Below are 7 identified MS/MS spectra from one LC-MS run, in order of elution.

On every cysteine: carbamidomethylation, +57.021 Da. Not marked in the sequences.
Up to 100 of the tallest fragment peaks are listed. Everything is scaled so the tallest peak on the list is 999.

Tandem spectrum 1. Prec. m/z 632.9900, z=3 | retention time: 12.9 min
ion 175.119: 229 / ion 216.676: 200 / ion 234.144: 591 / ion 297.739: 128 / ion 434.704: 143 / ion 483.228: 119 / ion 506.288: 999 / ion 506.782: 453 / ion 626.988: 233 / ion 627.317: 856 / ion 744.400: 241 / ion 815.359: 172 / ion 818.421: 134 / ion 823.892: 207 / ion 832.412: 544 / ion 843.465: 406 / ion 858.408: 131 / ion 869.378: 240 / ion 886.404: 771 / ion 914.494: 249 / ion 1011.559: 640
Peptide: QSGERGEAAPAVARPGESK [90%]
Chemical formula: C77H129N27O29 | Monoisotopic mass: 1895.9450 Da | Precursor error: +1.7 ppm | Organism: Frankia alni | Order not shown by the fragments: Q1-A8, A13-E17, S18-K19
Fragment annotation:
y2: 234.144
b9-H2O²⁺: 434.704
b10-H2O²⁺: 483.228
y10²⁺: 506.288
parent-H2O³⁺: 626.988
parent-NH3³⁺: 627.317
y7: 744.400
b8: 815.359
b17-NH3²⁺: 823.892
b17²⁺: 832.412
y8: 843.465
a9: 858.408
b9-NH3: 869.378
b9: 886.404
y9: 914.494
y10: 1011.559

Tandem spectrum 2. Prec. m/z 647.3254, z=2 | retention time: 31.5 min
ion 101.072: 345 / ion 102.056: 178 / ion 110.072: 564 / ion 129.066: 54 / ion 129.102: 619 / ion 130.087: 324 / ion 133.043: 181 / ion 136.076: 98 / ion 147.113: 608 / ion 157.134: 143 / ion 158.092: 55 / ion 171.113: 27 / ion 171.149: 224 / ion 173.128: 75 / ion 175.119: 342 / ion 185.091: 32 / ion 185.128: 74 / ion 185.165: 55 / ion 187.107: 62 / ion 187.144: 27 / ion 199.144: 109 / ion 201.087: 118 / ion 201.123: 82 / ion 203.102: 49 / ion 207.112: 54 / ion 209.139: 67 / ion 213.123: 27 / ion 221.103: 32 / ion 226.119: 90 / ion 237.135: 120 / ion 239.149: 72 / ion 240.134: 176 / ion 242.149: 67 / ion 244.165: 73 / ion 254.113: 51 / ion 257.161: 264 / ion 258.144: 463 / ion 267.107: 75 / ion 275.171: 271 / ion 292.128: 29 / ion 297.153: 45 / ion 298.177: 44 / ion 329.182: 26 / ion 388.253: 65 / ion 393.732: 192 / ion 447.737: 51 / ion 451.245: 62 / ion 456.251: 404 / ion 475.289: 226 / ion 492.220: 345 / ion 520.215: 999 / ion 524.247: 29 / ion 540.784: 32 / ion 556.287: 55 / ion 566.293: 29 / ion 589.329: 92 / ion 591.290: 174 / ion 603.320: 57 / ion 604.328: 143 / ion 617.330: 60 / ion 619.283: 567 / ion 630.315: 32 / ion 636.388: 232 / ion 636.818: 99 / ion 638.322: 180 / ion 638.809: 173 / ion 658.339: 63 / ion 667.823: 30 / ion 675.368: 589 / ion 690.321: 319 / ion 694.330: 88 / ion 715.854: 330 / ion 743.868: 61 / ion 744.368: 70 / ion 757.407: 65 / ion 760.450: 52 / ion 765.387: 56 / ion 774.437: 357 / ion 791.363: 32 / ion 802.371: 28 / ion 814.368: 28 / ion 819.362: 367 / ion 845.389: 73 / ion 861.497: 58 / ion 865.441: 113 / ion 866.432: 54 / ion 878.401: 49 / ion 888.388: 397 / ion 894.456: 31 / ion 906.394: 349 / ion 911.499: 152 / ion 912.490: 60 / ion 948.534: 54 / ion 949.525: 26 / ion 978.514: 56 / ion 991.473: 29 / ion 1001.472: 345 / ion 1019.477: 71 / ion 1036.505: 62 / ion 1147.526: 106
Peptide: (pyro)-QAAEHVAESLQK [99%]
Chemical formula: C55H88N16O20 | Monoisotopic mass: 1292.6361 Da | Precursor error: +0.1 ppm | Organism: Frankia alni | Order not shown by the fragments: Q1-A2
Fragment annotation:
imm. Q: 101.072
imm. E: 102.056
imm. H: 110.072
y1-H2O: 129.102
y1-NH3: 130.087
y1: 147.113
int VA: 171.113
int SL-CO: 173.128
int AE: 201.087
int SL: 201.123
int HV-CO: 209.139
a3: 226.119
int HV: 237.135
int LQ: 242.149
b3: 254.113
y2-H2O: 257.161
y2-NH3: 258.144
int EH: 267.107
y2: 275.171
y6-H2O²⁺: 329.182
y3: 388.253
y8-NH3²⁺: 447.737
y8²⁺: 456.251
y4: 475.289
a5: 492.220
b5: 520.215
y10²⁺: 556.287
a6: 591.290
y5: 604.328
b6: 619.283
parent-H2O²⁺: 638.322
parent-NH3²⁺: 638.809
y6-NH3: 658.339
y6: 675.368
b7: 690.321
y7-NH3: 757.407
y7: 774.437
a8: 791.363
b8: 819.362
a9: 878.401
b9-H2O: 888.388
b9: 906.394
y8: 911.499
b10-H2O: 1001.472
b10: 1019.477
b11: 1147.526

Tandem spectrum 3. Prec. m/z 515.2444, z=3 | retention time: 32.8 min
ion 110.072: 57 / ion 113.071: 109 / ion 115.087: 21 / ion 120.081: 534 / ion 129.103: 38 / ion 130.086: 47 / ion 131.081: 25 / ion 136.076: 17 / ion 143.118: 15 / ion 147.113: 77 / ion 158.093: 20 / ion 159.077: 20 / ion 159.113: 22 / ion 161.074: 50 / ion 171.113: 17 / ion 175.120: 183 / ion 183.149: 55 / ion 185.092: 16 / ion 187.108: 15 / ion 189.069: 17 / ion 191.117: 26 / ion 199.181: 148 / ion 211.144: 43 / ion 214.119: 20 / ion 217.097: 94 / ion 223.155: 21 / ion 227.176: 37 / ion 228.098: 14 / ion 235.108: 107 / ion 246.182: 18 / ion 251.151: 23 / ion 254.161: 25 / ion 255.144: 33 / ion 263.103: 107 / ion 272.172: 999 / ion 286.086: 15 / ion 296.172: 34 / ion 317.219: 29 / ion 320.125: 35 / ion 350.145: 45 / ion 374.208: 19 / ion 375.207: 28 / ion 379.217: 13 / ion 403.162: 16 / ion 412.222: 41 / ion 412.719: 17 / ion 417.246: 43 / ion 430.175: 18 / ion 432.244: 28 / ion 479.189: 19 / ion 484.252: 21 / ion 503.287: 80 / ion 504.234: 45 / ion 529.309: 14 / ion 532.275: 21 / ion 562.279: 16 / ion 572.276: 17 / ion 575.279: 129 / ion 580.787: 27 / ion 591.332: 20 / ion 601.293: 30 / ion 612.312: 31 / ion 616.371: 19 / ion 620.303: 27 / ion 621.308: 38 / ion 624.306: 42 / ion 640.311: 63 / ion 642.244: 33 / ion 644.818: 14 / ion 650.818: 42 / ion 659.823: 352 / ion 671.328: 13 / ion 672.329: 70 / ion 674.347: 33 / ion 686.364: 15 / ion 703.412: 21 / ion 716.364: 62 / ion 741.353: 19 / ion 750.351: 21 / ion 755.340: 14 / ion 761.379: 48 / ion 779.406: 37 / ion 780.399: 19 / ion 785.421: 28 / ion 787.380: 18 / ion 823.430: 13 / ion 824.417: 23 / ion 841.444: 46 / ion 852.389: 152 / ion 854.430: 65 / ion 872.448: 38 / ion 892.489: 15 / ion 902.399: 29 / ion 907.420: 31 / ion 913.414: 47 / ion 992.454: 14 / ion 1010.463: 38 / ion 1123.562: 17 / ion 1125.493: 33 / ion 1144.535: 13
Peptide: FDGTPLYEHPDPR [99%]
Chemical formula: C70H98N18O22 | Monoisotopic mass: 1542.7103 Da | Precursor error: +0.7 ppm | Organism: Frankia alni | Order not shown by the fragments: F1-D2, P5-L6, P10-D11
Fragment annotation:
imm. H: 110.072
imm. F: 120.081
int GT-CO: 131.081
imm. Y: 136.076
y1-NH3: 158.093
int GT: 159.077
y1: 175.120
int PL-CO: 183.149
int PL: 211.144
a2: 235.108
y2-H2O: 254.161
y2-NH3: 255.144
b2: 263.103
y2: 272.172
b3: 320.125
int HPD: 350.145
int PLY: 374.208
b4-H2O: 403.162
int YEH: 430.175
int EHPD: 479.189
y4: 484.252
y9²⁺: 562.279
y5: 621.308
int PLYEH: 640.311
y6: 750.351
y7: 913.414
y9: 1123.562

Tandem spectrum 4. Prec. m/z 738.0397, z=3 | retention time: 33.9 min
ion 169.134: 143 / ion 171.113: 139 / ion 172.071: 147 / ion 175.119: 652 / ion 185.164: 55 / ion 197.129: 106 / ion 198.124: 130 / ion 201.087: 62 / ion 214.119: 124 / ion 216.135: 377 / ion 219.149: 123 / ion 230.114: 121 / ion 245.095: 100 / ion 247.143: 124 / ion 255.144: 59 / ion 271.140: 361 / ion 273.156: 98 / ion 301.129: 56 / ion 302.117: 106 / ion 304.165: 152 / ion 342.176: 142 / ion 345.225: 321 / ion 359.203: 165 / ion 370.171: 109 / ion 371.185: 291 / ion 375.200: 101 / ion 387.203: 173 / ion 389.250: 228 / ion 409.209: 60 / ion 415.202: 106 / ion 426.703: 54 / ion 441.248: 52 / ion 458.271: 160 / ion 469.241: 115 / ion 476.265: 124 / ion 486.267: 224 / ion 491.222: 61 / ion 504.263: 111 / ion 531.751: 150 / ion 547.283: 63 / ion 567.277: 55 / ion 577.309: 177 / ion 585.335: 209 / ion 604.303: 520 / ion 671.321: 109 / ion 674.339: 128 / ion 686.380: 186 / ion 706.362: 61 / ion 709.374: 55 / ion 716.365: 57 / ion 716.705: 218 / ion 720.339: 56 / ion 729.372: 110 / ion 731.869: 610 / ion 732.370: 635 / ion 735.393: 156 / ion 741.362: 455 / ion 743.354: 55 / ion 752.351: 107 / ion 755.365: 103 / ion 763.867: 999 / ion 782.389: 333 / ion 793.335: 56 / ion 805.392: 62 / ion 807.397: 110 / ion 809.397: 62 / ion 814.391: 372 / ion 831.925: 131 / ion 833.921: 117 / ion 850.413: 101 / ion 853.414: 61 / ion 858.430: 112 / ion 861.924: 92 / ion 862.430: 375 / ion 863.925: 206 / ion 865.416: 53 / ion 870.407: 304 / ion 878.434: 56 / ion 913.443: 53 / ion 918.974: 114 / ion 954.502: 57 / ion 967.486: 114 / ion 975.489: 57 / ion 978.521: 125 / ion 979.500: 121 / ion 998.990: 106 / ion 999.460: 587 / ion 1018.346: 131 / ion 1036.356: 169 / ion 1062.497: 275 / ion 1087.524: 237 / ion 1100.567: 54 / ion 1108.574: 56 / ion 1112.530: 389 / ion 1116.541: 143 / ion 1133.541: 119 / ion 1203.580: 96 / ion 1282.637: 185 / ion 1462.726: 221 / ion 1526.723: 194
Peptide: SKGNVVTPM(ox)GLLEEHGSDAVR [99%]
Chemical formula: C92H154N28O33S | Monoisotopic mass: 2211.0954 Da | Precursor error: +0.9 ppm | Organism: Frankia alni | Order not shown by the fragments: S1-K2, N4-V5, P8-M9, G10-L11, L12-E13, S17-D18, A19-V20
Fragment annotation:
int GL: 171.113
int GN: 172.071
y1: 175.119
b2-H2O: 198.124
int NV: 214.119
b2: 216.135
int PM(ox): 245.095
b3-H2O: 255.144
int GNV: 271.140
b3: 273.156
int PM(ox)G: 302.117
y3: 345.225
b4-NH3: 370.171
y7²⁺: 371.185
int PM(ox)GL: 415.202
y8-H2O²⁺: 426.703
a5: 458.271
b5-NH3: 469.241
b5: 486.267
y9-H2O²⁺: 491.222
y5: 547.283
b6: 585.335
y6: 604.303
b7: 686.380
parent-CH4SO³⁺: 716.705
y14-CH4SO²⁺: 731.869
parent-NH3³⁺: 732.370
y7: 741.362
y14²⁺: 763.867
y15-CH4SO²⁺: 782.389
y15-H2O²⁺: 805.392
y15²⁺: 814.391
y16-CH4SO²⁺: 831.925
y16²⁺: 863.925
y8: 870.407
y19²⁺: 998.990
b11: 1100.567
y10: 1112.530
y12: 1282.637
y14-CH4SO: 1462.726
y14: 1526.723

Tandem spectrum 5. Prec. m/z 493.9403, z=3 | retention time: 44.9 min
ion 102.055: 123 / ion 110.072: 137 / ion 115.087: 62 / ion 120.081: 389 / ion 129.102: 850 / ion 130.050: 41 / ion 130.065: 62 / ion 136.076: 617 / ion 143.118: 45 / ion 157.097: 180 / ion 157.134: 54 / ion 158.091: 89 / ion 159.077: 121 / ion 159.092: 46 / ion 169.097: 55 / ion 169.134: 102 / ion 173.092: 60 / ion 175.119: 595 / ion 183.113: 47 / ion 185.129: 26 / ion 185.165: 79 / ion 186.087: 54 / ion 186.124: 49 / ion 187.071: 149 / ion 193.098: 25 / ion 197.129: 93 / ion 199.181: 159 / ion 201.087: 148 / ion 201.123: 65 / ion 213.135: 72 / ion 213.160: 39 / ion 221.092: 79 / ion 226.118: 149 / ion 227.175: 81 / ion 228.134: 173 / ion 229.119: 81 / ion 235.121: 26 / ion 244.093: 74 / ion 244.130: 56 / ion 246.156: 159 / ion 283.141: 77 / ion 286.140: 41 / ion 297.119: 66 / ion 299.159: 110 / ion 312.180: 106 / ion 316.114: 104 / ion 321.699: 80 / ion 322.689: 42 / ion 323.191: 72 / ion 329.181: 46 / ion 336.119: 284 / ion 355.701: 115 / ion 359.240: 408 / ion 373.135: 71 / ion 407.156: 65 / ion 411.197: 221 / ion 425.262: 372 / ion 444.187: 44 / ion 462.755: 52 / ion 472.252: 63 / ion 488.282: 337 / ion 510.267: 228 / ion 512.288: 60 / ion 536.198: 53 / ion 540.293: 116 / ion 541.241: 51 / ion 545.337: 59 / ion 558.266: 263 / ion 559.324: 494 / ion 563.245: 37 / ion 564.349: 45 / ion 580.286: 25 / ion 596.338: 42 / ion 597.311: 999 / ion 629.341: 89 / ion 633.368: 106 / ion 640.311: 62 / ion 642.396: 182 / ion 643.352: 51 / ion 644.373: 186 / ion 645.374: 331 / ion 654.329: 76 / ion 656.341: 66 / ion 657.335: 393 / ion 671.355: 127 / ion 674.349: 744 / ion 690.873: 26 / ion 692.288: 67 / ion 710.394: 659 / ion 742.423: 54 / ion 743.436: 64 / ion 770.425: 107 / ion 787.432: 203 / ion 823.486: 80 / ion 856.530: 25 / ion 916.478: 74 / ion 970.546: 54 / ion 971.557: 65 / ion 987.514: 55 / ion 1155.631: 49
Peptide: VPQGQFLLGDLHR [99%]
Chemical formula: C67H106N20O18 | Monoisotopic mass: 1478.7994 Da | Precursor error: -0.2 ppm | Organism: Frankia alni | Order not shown by the fragments: G4-Q5
Fragment annotation:
imm. H: 110.072
imm. F: 120.081
y1-NH3: 158.091
a2: 169.134
y1: 175.119
b2: 197.129
y3²⁺: 213.135
int PQG: 283.141
int LGD: 286.140
y5²⁺: 299.159
y2: 312.180
y6²⁺: 355.701
int PQGQ: 411.197
y3: 425.262
b5: 510.267
y4: 540.293
int PQGQF: 558.266
y5-NH3: 580.286
y5: 597.311
a6: 629.341
b6-NH3: 640.311
b6: 657.335
int PQGQFL: 671.355
y12²⁺: 690.873
y6: 710.394
a7: 742.423
b7: 770.425
y7: 823.486
y8: 970.546
y8+i: 971.557
y10: 1155.631
Likely interfering peptide: GVYGDAEIDAELAR (3+), giving b2 157.097, y2 246.156, y3 359.240, y4 488.282, y5 559.324, b6 563.245, y6 674.349, b7 692.288, y7 787.432, y8 916.478, y9 987.514

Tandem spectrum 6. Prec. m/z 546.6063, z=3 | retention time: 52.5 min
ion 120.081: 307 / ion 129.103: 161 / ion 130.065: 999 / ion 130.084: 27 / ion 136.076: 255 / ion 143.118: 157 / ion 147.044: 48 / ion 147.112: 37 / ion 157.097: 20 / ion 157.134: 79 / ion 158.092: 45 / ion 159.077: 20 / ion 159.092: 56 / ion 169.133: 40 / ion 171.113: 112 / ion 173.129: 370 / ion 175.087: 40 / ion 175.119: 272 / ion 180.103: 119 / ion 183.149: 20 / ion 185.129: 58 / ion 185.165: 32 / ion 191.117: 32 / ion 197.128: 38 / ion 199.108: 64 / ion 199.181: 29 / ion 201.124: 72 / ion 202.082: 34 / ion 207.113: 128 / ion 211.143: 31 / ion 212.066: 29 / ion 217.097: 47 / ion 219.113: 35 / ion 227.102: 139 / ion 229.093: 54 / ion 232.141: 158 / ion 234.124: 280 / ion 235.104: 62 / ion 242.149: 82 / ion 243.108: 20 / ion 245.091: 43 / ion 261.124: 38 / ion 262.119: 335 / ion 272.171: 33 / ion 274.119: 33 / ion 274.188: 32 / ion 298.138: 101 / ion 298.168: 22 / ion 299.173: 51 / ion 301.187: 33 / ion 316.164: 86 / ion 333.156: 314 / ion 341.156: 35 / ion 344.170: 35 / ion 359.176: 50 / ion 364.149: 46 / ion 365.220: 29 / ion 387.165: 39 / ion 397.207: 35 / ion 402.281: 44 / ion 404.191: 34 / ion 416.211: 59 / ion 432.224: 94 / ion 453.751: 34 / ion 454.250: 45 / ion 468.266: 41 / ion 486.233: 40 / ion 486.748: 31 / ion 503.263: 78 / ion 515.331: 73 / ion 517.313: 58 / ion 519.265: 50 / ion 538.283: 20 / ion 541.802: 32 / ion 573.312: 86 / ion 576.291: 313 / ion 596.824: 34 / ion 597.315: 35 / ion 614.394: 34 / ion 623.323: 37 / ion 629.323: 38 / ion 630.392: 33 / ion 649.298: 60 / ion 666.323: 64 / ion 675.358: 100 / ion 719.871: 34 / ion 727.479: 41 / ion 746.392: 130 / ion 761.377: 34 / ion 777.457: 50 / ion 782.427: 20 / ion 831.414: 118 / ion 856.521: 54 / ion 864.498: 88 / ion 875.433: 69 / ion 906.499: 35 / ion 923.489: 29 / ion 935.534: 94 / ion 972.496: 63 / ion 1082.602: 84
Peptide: NFAVAYPEAVGGTWR [99%]
Chemical formula: C76H108N20O21 | Monoisotopic mass: 1636.7998 Da | Precursor error: -1.7 ppm | Organism: Frankia alni | Order not shown by the fragments: N1-F2, G12-W14
Fragment annotation:
imm. F: 120.081
imm. Y: 136.076
y1-NH3: 158.092
imm. W: 159.092
y1: 175.119
a2: 234.124
int AVA: 242.149
b2-NH3: 245.091
b2: 262.119
int PEA: 298.138
b3: 333.156
y2-NH3: 344.170
int PEAV: 397.207
b4: 432.224
b5-NH3: 486.233
y9²⁺: 486.748
b5: 503.263
y4: 519.265
y5: 576.291
b6-NH3: 649.298
b6: 666.323
y6: 675.358
y7: 746.392
y8: 875.433
y9: 972.496
Likely interfering peptide: SLNNQFASFIDKVR (3+), giving b2 201.124, y2 274.188, y3 402.281, y4 517.313, y5 630.392, y6 777.457, y7 864.498, y8 935.534, y9 1082.602

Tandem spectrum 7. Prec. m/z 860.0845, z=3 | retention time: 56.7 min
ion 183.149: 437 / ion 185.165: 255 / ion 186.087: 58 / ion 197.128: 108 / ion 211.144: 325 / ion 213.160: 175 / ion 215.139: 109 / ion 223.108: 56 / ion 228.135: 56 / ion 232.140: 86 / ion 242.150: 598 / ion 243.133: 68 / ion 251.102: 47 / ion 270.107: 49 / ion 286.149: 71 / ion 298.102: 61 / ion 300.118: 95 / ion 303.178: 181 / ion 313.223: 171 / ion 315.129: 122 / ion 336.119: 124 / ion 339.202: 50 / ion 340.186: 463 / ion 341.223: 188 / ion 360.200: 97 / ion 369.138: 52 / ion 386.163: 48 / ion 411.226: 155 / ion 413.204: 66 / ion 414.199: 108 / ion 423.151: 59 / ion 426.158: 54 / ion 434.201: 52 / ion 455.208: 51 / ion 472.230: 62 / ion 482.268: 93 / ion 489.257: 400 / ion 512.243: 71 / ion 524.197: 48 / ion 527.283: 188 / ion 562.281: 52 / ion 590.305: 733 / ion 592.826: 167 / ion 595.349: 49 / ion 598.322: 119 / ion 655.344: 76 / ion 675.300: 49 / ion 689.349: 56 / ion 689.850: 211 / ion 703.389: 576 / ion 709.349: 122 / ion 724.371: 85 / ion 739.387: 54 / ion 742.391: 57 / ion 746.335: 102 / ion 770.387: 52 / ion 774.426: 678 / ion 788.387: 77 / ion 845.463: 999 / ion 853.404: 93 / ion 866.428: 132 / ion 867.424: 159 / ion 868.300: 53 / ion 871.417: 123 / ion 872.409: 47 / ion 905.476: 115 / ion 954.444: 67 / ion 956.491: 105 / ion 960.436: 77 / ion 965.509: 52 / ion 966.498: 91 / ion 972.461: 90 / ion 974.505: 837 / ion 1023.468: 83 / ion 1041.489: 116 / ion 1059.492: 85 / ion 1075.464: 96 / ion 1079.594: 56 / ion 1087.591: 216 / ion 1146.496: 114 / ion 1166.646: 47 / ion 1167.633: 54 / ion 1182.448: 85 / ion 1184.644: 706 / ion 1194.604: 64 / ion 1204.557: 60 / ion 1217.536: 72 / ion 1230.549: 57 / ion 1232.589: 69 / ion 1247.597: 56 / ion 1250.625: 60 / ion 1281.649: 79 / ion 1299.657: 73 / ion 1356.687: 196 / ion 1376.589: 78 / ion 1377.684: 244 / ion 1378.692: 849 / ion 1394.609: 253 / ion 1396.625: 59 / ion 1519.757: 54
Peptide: LVQGEAGSETSYGDPLEAALTWQR [99%]
Chemical formula: C112H172N30O40 | Monoisotopic mass: 2577.2347 Da | Precursor error: -1.2 ppm | Organism: Frankia alni | Order not shown by the fragments: L1-V2, Q3-E5, S8-E9, G13-D14, Q23-R24
Fragment annotation:
int PL-CO: 183.149
a2: 185.165
int QG: 186.087
int LT-H2O: 197.128
int PL: 211.144
b2: 213.160
int LT: 215.139
int SY-CO: 223.108
int VQ: 228.135
int LE: 243.133
int SY: 251.102
int GDP: 270.107
y2-NH3: 286.149
y2: 303.178
a3: 313.223
int QGE: 315.129
int YGD: 336.119
int PLE: 340.186
int PLEA: 411.226
int VQGE: 414.199
int SYGD: 423.151
y3-NH3: 472.230
y3: 489.257
b5: 527.283
y4: 590.305
y10²⁺: 592.826
int PLEAAL: 595.349
b6: 598.322
b7: 655.344
y5: 703.389
y6: 774.426
y7: 845.463
b9-H2O: 853.404
b9: 871.417
y8-H2O: 956.491
b10: 972.461
y8: 974.505
b11-H2O: 1041.489
b11: 1059.492
y9: 1087.591
y10: 1184.644
b12-H2O: 1204.557
y11-H2O: 1281.649
y12: 1356.687
b14-H2O: 1376.589
b14: 1394.609
y13: 1519.757

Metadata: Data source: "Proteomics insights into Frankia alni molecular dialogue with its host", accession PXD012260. Sample source (organism): Frankia alni ACN14a. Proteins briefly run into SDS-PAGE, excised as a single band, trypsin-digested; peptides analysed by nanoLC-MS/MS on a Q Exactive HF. Conditions of this sample: strain: ACN14a. Protein digestion was performed with trypsin.